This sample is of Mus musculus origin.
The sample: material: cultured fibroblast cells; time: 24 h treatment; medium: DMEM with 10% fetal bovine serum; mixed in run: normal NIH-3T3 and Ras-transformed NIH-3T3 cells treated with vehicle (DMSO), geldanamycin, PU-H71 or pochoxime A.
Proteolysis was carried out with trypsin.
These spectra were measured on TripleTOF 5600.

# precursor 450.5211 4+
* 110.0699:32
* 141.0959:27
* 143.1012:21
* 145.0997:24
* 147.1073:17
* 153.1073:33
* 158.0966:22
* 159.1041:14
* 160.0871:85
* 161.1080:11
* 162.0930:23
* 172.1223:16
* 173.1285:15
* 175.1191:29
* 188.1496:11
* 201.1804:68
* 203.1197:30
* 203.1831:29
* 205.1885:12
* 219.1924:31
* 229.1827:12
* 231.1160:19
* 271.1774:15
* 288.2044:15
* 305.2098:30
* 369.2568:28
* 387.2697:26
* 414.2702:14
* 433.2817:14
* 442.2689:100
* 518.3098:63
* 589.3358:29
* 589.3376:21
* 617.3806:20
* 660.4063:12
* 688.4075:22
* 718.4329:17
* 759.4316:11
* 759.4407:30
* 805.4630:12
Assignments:
mz,ion
175.12,y1 +R
288.20,y2 +L
387.27,y3 +V
518.31,y4 +M
617.38,y5 +V
718.43,y6 +T
805.46,y7 +S
369.26,b1^2 +[iTRAQ8plex]-K[iTRAQ8plex]
433.28,b2^2 +Q
271.18,y2-NH3
Best match: [iTRAQ8plex]-K[iTRAQ8plex]QESTVMVLR (confident, 99%)
Modifications: an iTRAQ 8-plex tag on the N-terminus and an iTRAQ 8-plex tag on K1
Explained intensity: 23%
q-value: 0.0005
Observed mass: 1798.055 Da
Order not fixed by the main ion series: none